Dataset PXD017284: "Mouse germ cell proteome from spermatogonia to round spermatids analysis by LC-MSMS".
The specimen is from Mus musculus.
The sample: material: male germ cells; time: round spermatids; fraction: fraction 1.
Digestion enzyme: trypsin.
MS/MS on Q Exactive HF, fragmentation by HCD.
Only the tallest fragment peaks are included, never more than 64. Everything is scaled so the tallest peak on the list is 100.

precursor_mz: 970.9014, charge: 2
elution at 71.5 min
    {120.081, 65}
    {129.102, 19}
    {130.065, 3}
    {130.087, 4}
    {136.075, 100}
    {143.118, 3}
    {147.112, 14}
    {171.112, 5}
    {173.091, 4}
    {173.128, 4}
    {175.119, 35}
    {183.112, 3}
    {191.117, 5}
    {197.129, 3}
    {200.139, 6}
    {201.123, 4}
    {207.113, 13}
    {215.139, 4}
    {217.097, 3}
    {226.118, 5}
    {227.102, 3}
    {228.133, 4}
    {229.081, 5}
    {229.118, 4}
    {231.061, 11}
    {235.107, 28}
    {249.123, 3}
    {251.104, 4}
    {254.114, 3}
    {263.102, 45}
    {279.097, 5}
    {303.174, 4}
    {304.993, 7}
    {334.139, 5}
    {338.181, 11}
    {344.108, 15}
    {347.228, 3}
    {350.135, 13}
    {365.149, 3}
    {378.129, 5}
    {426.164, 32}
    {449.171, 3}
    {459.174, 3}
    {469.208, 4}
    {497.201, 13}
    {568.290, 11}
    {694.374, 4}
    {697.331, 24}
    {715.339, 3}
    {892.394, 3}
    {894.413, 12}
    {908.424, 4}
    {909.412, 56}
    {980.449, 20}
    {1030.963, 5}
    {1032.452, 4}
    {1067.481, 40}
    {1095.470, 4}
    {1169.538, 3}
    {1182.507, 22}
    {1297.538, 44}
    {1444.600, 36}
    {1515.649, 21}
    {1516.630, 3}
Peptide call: FDYAFDDSAPN[Deamidated]EMVYR (near certain, 98%)
Bonds covered: 12 of 15; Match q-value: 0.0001; Source protein: Kinesin-like protein KIF2A (Kif2a, P28740); Order not fixed by the main ion series: F1-D2, P10-N11, M13-V14
Fragment assignments: y1 at 175.12 | y2 at 338.18 | y4 at 568.29 | y5 at 697.33 | y7 at 909.41 | y8 at 980.45 | y9 at 1067.48 | y10 at 1182.51 | y11 at 1297.54 | y12 at 1444.60 | y13 at 1515.65 | b2 at 263.10 | b3 at 426.16 | b4 at 497.20 | a2 at 235.11 | a4 at 469.21 | internal-DD at 231.06 | internal-DY-CO at 251.10 | internal-DY at 279.10 | internal-AFD at 334.14 | internal-DYA at 350.14 | internal-FDD at 378.13 | immonium F at 120.08 | immonium Y at 136.08